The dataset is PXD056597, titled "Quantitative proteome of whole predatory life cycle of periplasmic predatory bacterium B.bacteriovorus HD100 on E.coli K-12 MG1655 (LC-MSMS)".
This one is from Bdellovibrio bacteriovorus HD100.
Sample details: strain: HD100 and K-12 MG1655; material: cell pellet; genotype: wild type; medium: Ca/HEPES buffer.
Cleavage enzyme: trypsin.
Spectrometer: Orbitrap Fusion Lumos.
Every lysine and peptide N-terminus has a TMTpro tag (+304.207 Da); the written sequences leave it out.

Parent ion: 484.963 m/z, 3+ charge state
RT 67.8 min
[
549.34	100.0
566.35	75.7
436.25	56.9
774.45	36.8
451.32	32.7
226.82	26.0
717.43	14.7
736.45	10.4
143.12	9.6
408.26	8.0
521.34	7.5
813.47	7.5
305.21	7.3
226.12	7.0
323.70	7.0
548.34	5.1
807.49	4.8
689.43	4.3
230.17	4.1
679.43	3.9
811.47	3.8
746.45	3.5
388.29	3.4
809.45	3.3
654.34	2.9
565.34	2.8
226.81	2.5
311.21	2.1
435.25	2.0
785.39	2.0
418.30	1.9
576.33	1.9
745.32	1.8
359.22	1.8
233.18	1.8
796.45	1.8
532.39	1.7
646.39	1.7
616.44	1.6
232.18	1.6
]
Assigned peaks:
* 451.32 = y1
* 566.35 = y2
* 679.43 = y3
* 736.45 = y4
* 807.49 = y5
* 436.25 = b1
* 549.34 = b2
* 646.39 = b3
* 717.43 = b4
* 774.45 = b5
* 548.34 = y2-H2O
* 408.26 = a1
* 521.34 = a2
* 689.43 = a4
* 746.45 = a5
* 226.12 = int PAG
* 305.21 = intact tag
Top hit: MLPAGIDK
Chance of being right: 99%
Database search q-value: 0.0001
From protein: Vitamin B12-dependent ribonucleotide reductase (nrdJ, Q6MNP6)
Protein positions: 526-533
Taxon: Bdellovibrio bacteriovorus
Precursor neutral mass: 1451.867 Da
Residues the ladder does not order: none